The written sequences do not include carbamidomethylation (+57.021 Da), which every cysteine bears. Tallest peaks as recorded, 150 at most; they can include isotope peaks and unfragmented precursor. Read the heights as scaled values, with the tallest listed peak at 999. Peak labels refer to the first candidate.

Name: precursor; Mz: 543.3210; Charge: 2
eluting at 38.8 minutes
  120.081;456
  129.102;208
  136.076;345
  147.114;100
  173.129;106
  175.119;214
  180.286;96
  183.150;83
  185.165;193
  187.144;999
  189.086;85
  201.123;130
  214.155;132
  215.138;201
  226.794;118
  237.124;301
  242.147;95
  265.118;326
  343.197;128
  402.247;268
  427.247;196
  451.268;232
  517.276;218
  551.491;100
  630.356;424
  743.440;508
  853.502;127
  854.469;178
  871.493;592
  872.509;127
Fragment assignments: a(2) 187.144, y(7) 871.493, y(6) 743.440, y(5) 630.356, y(3) 402.247, y(4) 517.276, y(1) 175.119, b(2) 215.138, y(7)-H2O++ 427.247, y(7)-NH3 854.469, b(3) 343.197
Best match: TIQILDLNR (very high, 99%)
Formula: C47H84N14O15 | Bonds covered: 6 of 8 | Protein: Polygalacturonase inhibitor-like (OLEA9_A036088, A0A8S0PUF6) | Position in protein: 241-249 | Protein's organism: Olea europaea | Measured neutral mass: 1084.627 Da | Stretches of unproven order: T1-I2, L7-N8

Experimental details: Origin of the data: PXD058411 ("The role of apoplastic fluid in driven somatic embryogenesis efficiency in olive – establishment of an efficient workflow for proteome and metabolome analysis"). The biological material was derived from Olea europaea subsp. europaea. Conditions of this sample: strain: cultivar Galega vulgar, embryogenic line; material: conditioned culture medium (secretome). Digestion enzyme: trypsin. Tandem mass spectra were obtained on Orbitrap Exploris 240.